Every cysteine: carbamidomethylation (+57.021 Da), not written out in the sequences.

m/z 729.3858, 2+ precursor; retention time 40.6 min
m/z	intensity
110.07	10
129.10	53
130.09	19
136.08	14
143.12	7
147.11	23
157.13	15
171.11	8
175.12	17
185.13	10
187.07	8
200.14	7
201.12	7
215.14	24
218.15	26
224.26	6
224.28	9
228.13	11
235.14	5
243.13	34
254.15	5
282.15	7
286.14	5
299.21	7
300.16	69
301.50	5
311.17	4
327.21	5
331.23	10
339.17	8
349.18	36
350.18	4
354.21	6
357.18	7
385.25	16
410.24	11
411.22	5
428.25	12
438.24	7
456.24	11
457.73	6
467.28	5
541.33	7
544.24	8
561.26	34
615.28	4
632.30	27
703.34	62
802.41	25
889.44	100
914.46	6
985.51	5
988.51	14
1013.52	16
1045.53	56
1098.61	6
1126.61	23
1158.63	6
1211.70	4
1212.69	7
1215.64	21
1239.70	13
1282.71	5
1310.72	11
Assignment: IEGLGVSVAAPDSSR
Probability: 0.99
Calculated monoisotopic mass: 1456.7522 Da
Explained intensity: 57%
Bond coverage: 11 of 14
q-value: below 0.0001
Organism: Streptomyces peucetius
Observed mass: 1456.757 Da
Order taken from the database: I1-E2, P11-D12
Fragment annotation:
110.07	10	?
129.10	53	?
130.09	19	?
136.08	14	?
143.12	7	internal GL-CO
147.11	23	?
157.13	15	?
171.11	8	internal GL
175.12	17	y1
185.13	10	?
187.07	8	internal EG
200.14	7	?
201.12	7	?
215.14	24	a2
218.15	26	?
224.26	6	?
224.28	9	?
228.13	11	internal GLG
235.14	5	?
243.13	34	b2
254.15	5	?
282.15	7	b3-H2O
286.14	5	?
299.21	7	?
300.16	69	b3
301.50	5	?
311.17	4	?
327.21	5	internal GLGV
331.23	10	?
339.17	8	?
349.18	36	y3
350.18	4	?
354.21	6	?
357.18	7	internal EGLG
385.25	16	?
410.24	11	?
411.22	5	?
428.25	12	?
438.24	7	?
456.24	11	?
457.73	6	?
467.28	5	?
541.33	7	?
544.24	8	y5-NH3
561.26	34	y5
615.28	4	y6-NH3
632.30	27	y6
703.34	62	y7
802.41	25	y8
889.44	100	y9
914.46	6	?
985.51	5	?
988.51	14	y10
1013.52	16	?
1045.53	56	y11
1098.61	6	?
1126.61	23	?
1158.63	6	?
1211.70	4	?
1212.69	7	?
1215.64	21	y13
1239.70	13	?
1282.71	5	?
1310.72	11	?

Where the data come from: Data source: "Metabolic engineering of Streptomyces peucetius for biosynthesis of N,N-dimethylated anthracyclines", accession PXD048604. Origin (species): Streptomyces peucetius subsp. caesius. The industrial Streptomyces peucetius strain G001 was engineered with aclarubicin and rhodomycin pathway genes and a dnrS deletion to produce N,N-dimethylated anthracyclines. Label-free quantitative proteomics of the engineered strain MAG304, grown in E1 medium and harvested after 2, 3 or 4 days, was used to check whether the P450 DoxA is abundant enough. Enzyme used for proteolysis: trypsin. Instrument and fragmentation method: Q Exactive HF, HCD.